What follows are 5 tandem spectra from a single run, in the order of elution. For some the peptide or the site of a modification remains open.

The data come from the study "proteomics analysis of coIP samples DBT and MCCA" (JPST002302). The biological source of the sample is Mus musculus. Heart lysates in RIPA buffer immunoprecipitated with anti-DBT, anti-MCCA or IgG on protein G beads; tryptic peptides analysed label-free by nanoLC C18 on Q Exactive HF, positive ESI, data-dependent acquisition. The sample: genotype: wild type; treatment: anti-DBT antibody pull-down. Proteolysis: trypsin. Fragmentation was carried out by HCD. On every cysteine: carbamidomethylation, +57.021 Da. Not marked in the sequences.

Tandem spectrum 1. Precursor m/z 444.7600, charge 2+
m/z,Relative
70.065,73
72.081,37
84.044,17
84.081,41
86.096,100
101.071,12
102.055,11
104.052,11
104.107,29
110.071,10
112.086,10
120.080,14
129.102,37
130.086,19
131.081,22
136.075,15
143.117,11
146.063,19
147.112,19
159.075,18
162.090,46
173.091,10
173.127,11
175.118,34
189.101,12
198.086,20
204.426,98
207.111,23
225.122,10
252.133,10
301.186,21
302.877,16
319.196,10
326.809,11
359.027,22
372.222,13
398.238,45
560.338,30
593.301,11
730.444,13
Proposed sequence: ASGLGLATAK
P(correct): 75%
Could also be: another sequence or form (25%)
Precursor neutral mass: 887.505 Da
Assignments: 84.081: Imm-K-NH3, 86.096: Imm-L/I, 129.102: y1-H2O, 130.086: y1-NH3, 131.081: a2, 147.112: y1, 159.075: b2, 198.086: b3-H2O, 301.186: y3-H2O, 319.196: y3, 372.222: y4-H2O, 560.338: y6, 730.444: y8

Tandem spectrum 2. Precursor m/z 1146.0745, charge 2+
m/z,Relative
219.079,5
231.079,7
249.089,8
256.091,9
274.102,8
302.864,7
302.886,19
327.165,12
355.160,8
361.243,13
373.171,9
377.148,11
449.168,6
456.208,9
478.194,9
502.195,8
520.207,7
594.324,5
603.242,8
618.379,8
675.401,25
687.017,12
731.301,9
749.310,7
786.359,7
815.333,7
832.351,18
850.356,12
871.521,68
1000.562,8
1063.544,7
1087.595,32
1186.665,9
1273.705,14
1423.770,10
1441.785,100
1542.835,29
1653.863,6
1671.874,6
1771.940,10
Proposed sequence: ADSVM(+15.99)TQTPASVSEPVGGTVTIK
P(correct): 75%
Could also be: another sequence or form (25%)
Precursor neutral mass: 2290.134 Da
Assignments: 231.079: int(M(+15.99)T-H2O), 249.089: int(M(+15.99)T), 256.091: b3-H2O, 274.102: b3, 327.165: int(QTP), 355.160: b4-H2O, 361.243: y3, 373.171: b4, 377.148: int(M(+15.99)TQ), 449.168: int(DSVM(+15.99)), 456.208: b5-CH4SO, 478.194: int(M(+15.99)TQT), 502.195: b5-H2O, 520.207: b5, 603.242: b6-H2O, 618.379: y6, 675.401: y7, 731.301: b7-H2O, 749.310: b7, 786.359: b8-CH4SO, 832.351: b8-H2O, 850.356: b8, 871.521: y9, 1000.562: y10, 1087.595: y11, 1186.665: y12, 1273.705: y13, 1423.770: y15-H2O, 1441.785: y15, 1542.835: y16, 1653.863: y17-NH3, 1771.940: y18

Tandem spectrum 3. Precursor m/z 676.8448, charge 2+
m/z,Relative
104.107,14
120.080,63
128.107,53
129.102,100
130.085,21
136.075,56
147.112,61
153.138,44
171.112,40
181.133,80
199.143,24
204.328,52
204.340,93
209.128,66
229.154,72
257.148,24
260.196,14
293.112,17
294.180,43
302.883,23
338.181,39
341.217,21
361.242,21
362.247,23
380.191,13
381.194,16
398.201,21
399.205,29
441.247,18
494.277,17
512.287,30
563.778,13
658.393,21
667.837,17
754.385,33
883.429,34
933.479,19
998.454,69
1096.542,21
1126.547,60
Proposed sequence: (+42.01)-IAKDEGANAFFK
P(correct): 85%
Could also be: another sequence or form (15%)
Chemical formula: C62H93N15O19
Monoisotopic mass: 1351.6772 Da
Precursor neutral mass: 1351.675 Da
Assignments: 120.080: Imm-F, 128.107: a1, 129.102: y1-H2O, 130.085: y1-NH3, 147.112: y1, 199.143: a2, 209.128: b2-H2O, 294.180: y2, 441.247: y3, 494.277: y4-H2O, 512.287: y4, 563.778: y10++, 667.837: prec-H2O++, 754.385: y7, 883.429: y8, 998.454: y9, 1126.547: y10

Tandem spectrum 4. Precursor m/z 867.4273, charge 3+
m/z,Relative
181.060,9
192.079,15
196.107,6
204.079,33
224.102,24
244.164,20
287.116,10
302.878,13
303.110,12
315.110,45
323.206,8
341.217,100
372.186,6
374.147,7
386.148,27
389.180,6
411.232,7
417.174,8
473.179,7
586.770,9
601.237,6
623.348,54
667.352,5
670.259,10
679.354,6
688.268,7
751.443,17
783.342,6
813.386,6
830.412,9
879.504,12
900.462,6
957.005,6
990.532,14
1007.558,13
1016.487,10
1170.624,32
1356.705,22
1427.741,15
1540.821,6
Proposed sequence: NEKAPMEFGYVGIDSILEQM(+15.99)RR as its M+1 isotope
P(correct): 60%
Could also be: another sequence or form (40%)
Precursor neutral mass: 2599.260 Da (M+1 peak)
Assignments: 372.186: b3, 667.352: y11++, 783.342: b7-NH3, 900.462: y15++

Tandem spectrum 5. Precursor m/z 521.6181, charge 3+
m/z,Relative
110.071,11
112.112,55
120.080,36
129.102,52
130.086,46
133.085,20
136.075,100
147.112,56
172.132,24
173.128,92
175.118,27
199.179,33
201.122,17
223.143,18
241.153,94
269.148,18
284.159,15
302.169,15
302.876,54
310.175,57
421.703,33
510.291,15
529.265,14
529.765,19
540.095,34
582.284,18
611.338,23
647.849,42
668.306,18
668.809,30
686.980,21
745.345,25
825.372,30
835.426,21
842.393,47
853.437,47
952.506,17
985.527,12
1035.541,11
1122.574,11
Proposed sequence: (+26.02)-ELIREEGVTSLYK
P(correct): 80%
Could also be: another sequence or form (20%)
Precursor neutral mass: 1561.832 Da
Assignments: 129.102: y1-H2O, 130.086: y1-NH3, 136.075: Imm-Y, 147.112: y1, 173.128: int(VT-CO), 201.122: int(VT), 241.153: a2, 269.148: b2, 284.159: int(TSL-H2O), 302.169: int(TSL), 310.175: y2, 510.291: y4, 611.338: y5, 647.849: y11++, 835.426: b7-H2O, 853.437: b7, 952.506: b8, 1035.541: b9-H2O, 1122.574: b10-H2O